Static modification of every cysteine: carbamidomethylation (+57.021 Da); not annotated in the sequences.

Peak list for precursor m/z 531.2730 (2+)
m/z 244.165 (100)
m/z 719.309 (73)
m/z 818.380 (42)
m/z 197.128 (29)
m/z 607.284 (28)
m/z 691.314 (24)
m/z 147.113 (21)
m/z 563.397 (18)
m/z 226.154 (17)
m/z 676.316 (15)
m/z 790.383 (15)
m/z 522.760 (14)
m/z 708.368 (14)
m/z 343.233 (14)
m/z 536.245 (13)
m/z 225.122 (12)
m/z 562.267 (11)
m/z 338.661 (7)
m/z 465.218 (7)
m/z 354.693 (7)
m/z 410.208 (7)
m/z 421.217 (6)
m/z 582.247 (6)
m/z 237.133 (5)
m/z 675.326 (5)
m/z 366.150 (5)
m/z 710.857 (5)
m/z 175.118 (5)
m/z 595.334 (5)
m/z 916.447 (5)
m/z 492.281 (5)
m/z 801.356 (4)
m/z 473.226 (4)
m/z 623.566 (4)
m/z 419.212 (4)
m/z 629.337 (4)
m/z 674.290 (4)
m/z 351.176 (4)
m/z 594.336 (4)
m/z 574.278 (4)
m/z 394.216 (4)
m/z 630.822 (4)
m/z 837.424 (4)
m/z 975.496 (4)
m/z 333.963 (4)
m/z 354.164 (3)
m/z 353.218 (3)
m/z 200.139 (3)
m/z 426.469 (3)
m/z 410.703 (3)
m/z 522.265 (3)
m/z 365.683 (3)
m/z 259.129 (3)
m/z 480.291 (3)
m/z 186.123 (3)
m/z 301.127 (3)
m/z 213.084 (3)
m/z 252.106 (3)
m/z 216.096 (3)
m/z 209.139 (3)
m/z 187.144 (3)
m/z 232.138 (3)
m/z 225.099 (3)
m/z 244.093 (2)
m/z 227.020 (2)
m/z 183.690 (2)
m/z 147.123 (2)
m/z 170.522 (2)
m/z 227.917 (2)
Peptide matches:
#1 [Gln->pyro-Glu]-QLENNHVPK, probability 0.99
Calculated monoisotopic mass: 1060.5302 Da | Explained intensity: 69% | Bonds covered: 7 of 8 | From protein: Oxidoreductase NAD-binding domain-containing protein 1 (OXNAD1, Q96HP4) | Location: 295-303 | Organism: Homo sapiens | Observed mass: 1060.531 Da | Order not fixed by the main ion series: Q1-L2
Fragment assignments: 147.113 [y1], 244.165 [y2], 343.233 [y3], 480.291 [y4], 594.336 [y5], 708.368 [y6], 354.693 [y6^2], 837.424 [y7], 419.212 [y7^2], 225.122 [b2], 354.164 [b3], 582.247 [b5], 719.309 [b6], 818.380 [b7], 226.154 [y2-H2O], 232.138 [y4-NH3^2], 410.208 [y7-H2O^2], 410.703 [y7-NH3^2], 801.356 [b7-NH3], 197.128 [a2], 691.314 [a6], 790.383 [a7], 522.265 [parent-H2O^2], 522.760 [parent-NH3^2], 209.139 [internal HV-CO], 216.096 [internal EN-CO], 237.133 [internal HV], 244.093 [internal EN], 252.106 [internal NH], 351.176 [internal NHV], 366.150 [internal NNH], 465.218 [internal NNHV]

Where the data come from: This sample is of Homo sapiens origin. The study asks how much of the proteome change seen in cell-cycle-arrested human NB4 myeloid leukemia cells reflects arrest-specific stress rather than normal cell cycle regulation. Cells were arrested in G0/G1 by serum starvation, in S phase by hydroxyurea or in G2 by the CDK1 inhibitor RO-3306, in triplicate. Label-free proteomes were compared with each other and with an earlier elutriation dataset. Sample conditions: strain: NB4; material: cells; medium: RPMI-1640; method: label-free nanoLC-MS/MS, Q Exactive, Top10 HCD. The protease used was trypsin. Ions fragmented via HCD.